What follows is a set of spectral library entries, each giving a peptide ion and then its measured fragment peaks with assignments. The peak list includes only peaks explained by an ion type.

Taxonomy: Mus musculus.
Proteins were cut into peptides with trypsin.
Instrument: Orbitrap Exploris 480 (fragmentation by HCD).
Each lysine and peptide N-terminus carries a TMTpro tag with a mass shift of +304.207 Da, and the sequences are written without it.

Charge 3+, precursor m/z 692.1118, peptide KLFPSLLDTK
- 120.081;39 [imm(F)]
- 167.082;8 [internal-PS-H2O]
- 185.093;8 [internal-PS]
- 305.215;60 [whole tag]
- 369.263;37 [b(1)++]
- 425.805;42 [b(2)++]
- 451.321;100 [y(1)]
- 499.340;89 [b(3)++]
- 526.289;12 [internal-PSLLD]
- 552.370;88 [y(2)]
- 582.377;9 [b(5)-H2O++]
- 591.384;35 [b(5)++]
- 647.925;13 [b(6)++]
- 667.398;63 [y(3)]
- 704.469;10 [b(7)++]
- 737.520;30 [b(1)]
- 761.982;15 [b(8)++]
- 780.482;38 [y(4)]
- 850.604;19 [b(2)]
- 893.567;13 [y(5)]
- 969.680;10 [a(3)]
- 980.602;11 [y(6)]
- 997.675;26 [b(3)]
- 1059.645;8 [y(7)-H2O]
- 1077.652;77 [y(7)]
- 1337.805;8 [y(9)]
Estimated confidence: secure

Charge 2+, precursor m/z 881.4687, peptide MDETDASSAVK
- 245.078;1 [internal-DE]
- 305.215;28 [whole tag]
- 408.261;15 [a(1)]
- 436.256;31 [b(1)]
- 451.321;100 [y(1)]
- 550.390;44 [y(2)]
- 551.284;60 [b(2)]
- 621.428;28 [y(3)]
- 652.334;10 [a(3)]
- 680.328;30 [b(3)]
- 690.449;2 [y(4)-H2O]
- 708.461;29 [y(4)]
- 753.381;6 [a(4)]
- 763.366;1 [b(4)-H2O]
- 781.375;12 [b(4)]
- 795.493;29 [y(5)]
- 848.520;1 [y(6)-H2O]
- 866.530;36 [y(6)]
- 872.463;10 [precursor-H2O++]
- 878.394;5 [b(5)-H2O]
- 896.403;93 [b(5)]
- 939.445;4 [a(6)]
- 967.440;37 [b(6)]
- 981.557;14 [y(7)]
- 1026.480;6 [a(7)]
- 1036.461;11 [b(7)-H2O]
- 1054.472;30 [b(7)]
- 1082.605;13 [y(8)]
- 1113.511;8 [a(8)]
- 1123.494;27 [b(8)-H2O]
- 1141.505;27 [b(8)]
- 1184.547;6 [a(9)]
- 1193.640;5 [y(9)-H2O]
- 1194.531;28 [b(9)-H2O]
- 1211.649;14 [y(9)]
- 1212.541;33 [b(9)]
- 1283.612;5 [a(10)]
- 1293.596;4 [b(10)-H2O]
- 1311.610;31 [b(10)]
- 1326.676;9 [y(10)]
Estimated confidence: secure

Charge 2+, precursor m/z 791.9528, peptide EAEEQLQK
- 101.071;7 [imm(Q)]
- 102.055;3 [imm(E)]
- 201.087;5 [internal-AE]
- 240.098;2 [internal-EQ-H2O]
- 258.109;6 [internal-EQ]
- 305.214;44 [whole tag]
- 312.119;2 [internal-AEE-H2O]
- 330.130;4 [internal-AEE]
- 369.141;6 [internal-EEQ-H2O]
- 387.151;2 [internal-EEQ]
- 406.262;15 [a(1)]
- 434.257;61 [b(1)]
- 451.320;100 [y(1)]
- 477.300;3 [a(2)]
- 505.295;26 [b(2)]
- 561.371;7 [y(2)-H2O]
- 562.353;15 [y(2)-NH3]
- 579.380;59 [y(2)]
- 606.344;10 [a(3)]
- 634.339;49 [b(3)]
- 692.465;42 [y(3)]
- 735.386;17 [a(4)]
- 763.382;59 [b(4)]
- 783.440;9 [precursor-NH3++]
- 802.512;2 [y(4)-H2O]
- 803.495;10 [y(4)-NH3]
- 820.524;17 [y(4)]
- 863.446;22 [a(5)]
- 891.441;91 [b(5)]
- 931.557;2 [y(5)-H2O]
- 949.568;13 [y(5)]
- 976.529;13 [a(6)]
- 1004.525;47 [b(6)]
- 1078.611;11 [y(6)]
- 1104.586;7 [a(7)]
- 1114.573;2 [b(7)-H2O]
- 1132.584;28 [b(7)]
- 1149.649;16 [y(7)]
Estimated confidence: secure

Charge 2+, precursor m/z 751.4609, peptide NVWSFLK
- 120.081;59 [imm(F)]
- 159.092;12 [imm(W)]
- 305.215;68 [whole tag]
- 391.264;11 [a(1)]
- 419.258;75 [b(1)]
- 451.321;100 [y(1)]
- 490.332;29 [a(2)]
- 518.328;73 [b(2)]
- 546.395;4 [y(2)-H2O]
- 564.406;30 [y(2)]
- 676.414;18 [a(3)]
- 704.408;28 [b(3)]
- 711.475;18 [y(3)]
- 763.447;4 [a(4)]
- 773.427;10 [b(4)-H2O]
- 791.441;35 [b(4)]
- 798.508;41 [y(4)]
- 910.513;11 [a(5)]
- 920.496;9 [b(5)-H2O]
- 938.509;21 [b(5)]
- 984.588;25 [y(5)]
- 1051.595;19 [b(6)]
Estimated confidence: secure

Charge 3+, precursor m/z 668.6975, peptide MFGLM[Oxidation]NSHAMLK
- 110.072;100 [imm(H)]
- 120.081;4 [imm(F)]
- 181.109;6 [internal-HA-CO]
- 197.104;11 [internal-SH-CO]
- 202.083;2 [internal-NS]
- 207.088;2 [internal-SH-H2O]
- 209.104;12 [internal-HA]
- 225.098;6 [internal-SH]
- 262.086;5 [internal-M[Oxidation]N]
- 296.136;6 [internal-SHA]
- 305.214;15 [whole tag]
- 340.144;2 [internal-HAM]
- 408.260;6 [a(1)]
- 410.179;4 [internal-NSHA]
- 436.255;21 [b(1)]
- 451.321;45 [y(1)]
- 452.276;4 [y(5)++]
- 555.331;2 [a(2)]
- 564.406;36 [y(2)]
- 583.326;12 [b(2)]
- 610.801;5 [b(8)-H2O++]
- 619.805;7 [b(8)++]
- 640.347;40 [b(3)]
- 647.366;6 [precursor-CH4SO+++]
- 655.323;5 [b(9)++]
- 695.448;50 [y(3)]
- 725.438;13 [a(4)]
- 753.432;51 [b(4)]
- 766.485;45 [y(4)]
- 836.470;15 [b(5)-CH4SO]
- 900.468;8 [b(5)]
- 903.544;8 [y(5)]
- 950.512;12 [b(6)-CH4SO]
- 1014.514;7 [b(6)]
- 1037.545;19 [b(7)-CH4SO]
- 1083.531;4 [b(7)-H2O]
- 1101.544;10 [b(7)]
- 1174.603;2 [b(8)-CH4SO]
- 1187.656;2 [y(8)-CH4SO]
Estimated confidence: secure